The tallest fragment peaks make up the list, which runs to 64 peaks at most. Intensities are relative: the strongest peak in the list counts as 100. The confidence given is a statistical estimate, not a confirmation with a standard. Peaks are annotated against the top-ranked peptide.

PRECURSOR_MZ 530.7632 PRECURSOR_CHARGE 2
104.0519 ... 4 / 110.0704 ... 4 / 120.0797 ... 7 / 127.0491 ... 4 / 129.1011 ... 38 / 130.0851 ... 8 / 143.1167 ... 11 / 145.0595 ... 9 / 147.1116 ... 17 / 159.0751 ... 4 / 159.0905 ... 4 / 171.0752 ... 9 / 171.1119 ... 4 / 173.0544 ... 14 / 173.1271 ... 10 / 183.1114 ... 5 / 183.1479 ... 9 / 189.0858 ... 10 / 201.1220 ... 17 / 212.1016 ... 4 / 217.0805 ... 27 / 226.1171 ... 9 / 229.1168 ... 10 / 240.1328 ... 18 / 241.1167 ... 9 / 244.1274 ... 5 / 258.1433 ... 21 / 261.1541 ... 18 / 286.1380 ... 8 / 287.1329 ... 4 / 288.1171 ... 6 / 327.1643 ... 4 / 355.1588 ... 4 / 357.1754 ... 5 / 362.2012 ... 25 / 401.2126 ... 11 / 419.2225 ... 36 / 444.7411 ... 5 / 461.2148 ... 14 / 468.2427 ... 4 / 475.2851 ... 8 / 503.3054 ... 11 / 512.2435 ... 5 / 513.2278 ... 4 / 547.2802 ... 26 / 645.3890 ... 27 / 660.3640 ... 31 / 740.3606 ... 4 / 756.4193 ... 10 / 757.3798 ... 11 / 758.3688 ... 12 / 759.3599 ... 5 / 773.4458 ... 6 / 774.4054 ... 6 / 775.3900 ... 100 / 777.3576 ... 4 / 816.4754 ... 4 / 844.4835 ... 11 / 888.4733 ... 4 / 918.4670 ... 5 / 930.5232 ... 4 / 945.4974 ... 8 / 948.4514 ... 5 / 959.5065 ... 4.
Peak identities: 147.1116: y1, 261.1541: y2, 362.2012: y3, 419.2225: y4, 547.2802: y5, 660.3640: y6, 775.3900: y7, 888.4733: y8, 444.7411: y8²⁺, 945.4974: y9, 173.0544: b2, 286.1380: b3, 129.1011: y1-H2O, 130.0851: y1-NH3, 244.1274: y2-NH3, 401.2126: y4-H2O, 757.3798: y7-H2O, 758.3688: y7-NH3, 145.0595: a2, 258.1433: a3, 143.1167: internal-GL-CO, 159.0751: internal-GT, 171.1119: internal-GL, 201.1220: internal-LN(deam)-CO, 229.1168: internal-LN(deam), 287.1329: internal-QGT, 357.1754: internal-N(deam)LQ
Assignment: DGLN(deam)LQGTNK
Conf.: 99%
Could also be: none in contention
Chemical formula: C43H73N13O18
Calculated monoisotopic mass: 1059.5197 Da
Precursor mass error: -7.4 ppm
Intensity explained: 62%
Protein's organism: Flavobacterium johnsoniae
Precursor neutral mass: 1059.512 Da

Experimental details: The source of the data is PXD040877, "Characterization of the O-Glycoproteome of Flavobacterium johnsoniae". The sample comes from Flavobacterium johnsoniae UW101. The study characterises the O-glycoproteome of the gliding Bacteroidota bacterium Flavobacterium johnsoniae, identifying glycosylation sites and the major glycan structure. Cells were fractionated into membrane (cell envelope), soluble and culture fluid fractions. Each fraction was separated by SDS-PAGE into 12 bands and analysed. Sample conditions: strain: UW101; material: soluble fraction; extract: SDS-PAGE gel bands, trypsin digest. enzyme=trypsin. Instrument: Orbitrap Fusion Lumos.